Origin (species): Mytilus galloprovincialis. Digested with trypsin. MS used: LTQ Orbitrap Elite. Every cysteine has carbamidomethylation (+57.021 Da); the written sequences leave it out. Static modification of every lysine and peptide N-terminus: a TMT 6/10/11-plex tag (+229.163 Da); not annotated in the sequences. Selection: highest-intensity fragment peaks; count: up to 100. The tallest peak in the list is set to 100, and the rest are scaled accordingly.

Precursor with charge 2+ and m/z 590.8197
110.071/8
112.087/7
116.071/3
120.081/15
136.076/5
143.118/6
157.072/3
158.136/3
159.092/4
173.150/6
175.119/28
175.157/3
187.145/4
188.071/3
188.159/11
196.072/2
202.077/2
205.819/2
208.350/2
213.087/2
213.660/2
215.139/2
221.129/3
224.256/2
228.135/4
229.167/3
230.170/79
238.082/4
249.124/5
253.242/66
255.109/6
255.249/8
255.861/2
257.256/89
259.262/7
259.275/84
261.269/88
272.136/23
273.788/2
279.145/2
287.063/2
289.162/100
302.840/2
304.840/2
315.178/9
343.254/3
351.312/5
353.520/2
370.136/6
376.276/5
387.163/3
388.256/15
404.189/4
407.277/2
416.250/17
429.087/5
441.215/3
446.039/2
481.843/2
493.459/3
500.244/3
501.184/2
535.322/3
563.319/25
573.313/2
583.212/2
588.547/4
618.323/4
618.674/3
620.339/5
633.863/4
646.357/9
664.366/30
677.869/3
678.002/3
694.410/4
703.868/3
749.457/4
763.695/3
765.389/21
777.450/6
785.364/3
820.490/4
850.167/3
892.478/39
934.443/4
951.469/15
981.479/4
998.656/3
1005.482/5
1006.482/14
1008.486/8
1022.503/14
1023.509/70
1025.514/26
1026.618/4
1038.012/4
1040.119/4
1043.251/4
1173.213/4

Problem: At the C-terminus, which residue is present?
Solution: The residue is arginine (R).

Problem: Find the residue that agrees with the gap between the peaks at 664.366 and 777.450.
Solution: The observed gap, 113.084, agrees with the residue mass of leucine or isoleucine (L/I), 113.084.

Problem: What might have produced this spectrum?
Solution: {"WFTLDNR": 0.99}

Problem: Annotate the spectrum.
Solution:
R-NH3 immonium	112.087
F immonium	120.081
W immonium	159.092
y1	175.119
intact tag	230.170
y2-NH3	272.136
y2	289.162
y3-NH3	387.163
a1	388.256
y3	404.189
b1	416.250
y4-NH3	500.244
a2	535.322
b2	563.319
y5	618.323
b3-H2O	646.357
b3	664.366
a4	749.457
y6	765.389
b4	777.450
b5	892.478